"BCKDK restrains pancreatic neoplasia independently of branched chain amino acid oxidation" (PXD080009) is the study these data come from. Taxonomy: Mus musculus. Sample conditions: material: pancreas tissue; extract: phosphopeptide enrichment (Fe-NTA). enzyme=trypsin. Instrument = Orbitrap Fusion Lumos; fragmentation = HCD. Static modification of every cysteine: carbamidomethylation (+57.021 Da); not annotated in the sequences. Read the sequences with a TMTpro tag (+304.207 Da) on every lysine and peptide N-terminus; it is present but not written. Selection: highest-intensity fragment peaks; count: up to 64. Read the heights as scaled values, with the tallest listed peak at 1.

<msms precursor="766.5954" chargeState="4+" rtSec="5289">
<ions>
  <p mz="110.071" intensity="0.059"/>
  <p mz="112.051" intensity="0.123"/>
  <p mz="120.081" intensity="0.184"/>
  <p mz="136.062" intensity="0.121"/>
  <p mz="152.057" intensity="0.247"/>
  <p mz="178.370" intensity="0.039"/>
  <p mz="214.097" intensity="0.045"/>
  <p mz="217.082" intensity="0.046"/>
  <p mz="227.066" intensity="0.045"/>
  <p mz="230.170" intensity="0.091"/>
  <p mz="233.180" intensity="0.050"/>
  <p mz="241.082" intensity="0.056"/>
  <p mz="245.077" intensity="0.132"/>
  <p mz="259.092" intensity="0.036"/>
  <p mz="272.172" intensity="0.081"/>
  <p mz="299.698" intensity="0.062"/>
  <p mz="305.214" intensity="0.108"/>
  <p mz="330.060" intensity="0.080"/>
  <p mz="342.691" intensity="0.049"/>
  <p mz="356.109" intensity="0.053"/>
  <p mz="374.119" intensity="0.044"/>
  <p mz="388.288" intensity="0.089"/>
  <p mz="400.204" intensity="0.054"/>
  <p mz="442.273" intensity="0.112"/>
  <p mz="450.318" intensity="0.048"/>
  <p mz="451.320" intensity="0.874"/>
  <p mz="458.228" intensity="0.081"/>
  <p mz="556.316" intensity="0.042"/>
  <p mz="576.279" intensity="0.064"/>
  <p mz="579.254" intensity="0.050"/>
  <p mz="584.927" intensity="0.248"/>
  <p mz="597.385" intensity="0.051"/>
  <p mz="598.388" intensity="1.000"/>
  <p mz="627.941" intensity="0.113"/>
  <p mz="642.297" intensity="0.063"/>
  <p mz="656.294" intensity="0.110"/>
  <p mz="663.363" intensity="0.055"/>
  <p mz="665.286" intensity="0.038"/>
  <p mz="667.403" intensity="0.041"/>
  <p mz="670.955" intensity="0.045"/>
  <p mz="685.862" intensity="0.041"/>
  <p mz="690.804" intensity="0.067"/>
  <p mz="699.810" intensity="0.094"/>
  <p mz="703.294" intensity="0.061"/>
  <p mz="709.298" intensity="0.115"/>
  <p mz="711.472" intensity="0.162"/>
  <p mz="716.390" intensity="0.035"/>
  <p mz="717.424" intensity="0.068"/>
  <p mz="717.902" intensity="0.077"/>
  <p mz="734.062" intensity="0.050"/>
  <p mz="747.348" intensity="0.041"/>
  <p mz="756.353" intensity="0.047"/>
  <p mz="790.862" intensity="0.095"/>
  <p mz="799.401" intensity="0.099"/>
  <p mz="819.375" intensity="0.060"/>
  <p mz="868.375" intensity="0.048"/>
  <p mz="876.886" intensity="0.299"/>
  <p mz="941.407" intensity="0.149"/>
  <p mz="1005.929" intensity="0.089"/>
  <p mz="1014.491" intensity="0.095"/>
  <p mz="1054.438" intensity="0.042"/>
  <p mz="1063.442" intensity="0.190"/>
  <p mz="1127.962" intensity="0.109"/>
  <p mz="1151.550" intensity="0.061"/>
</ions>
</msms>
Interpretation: HNQDSQHCS[+79.9663]LSGDEEDELFK, probability 65% or HNQDSQHCSLS[+79.9663]GDEEDELFK, probability 35%
Same sequence; the site is what is uncertain.
Protein match: FK506-binding protein 15 (Fkbp15, Q6P9Q6)
Species: Mus musculus
Fragment matches (top candidate):
110.071 immonium H
120.081 immonium F
217.082 int(DE-CO)
227.066 int(DE-H2O)
241.082 int(EE-H2O)
245.077 int(DE)
259.092 int(EE)
299.698 y2 2+
305.214 intact tag
342.691 b3 2+
356.109 int(DEE-H2O)
374.119 int(DEE)
400.204 b4 2+
442.273 b1
451.320 y1
556.316 b2
576.279 b7 2+
598.388 y2
656.294 b8 2+
690.804 b9-H3PO4 2+
711.472 y3
747.348 b10-H3PO4 2+
790.862 b11-H3PO4 2+
799.401 b4
819.375 b12-H3PO4 2+
941.407 b14-H3PO4 2+
1005.929 b15-H3PO4 2+
1014.491 b6
1063.442 b16-H3PO4 2+
1127.962 b17-H3PO4 2+
1151.550 b7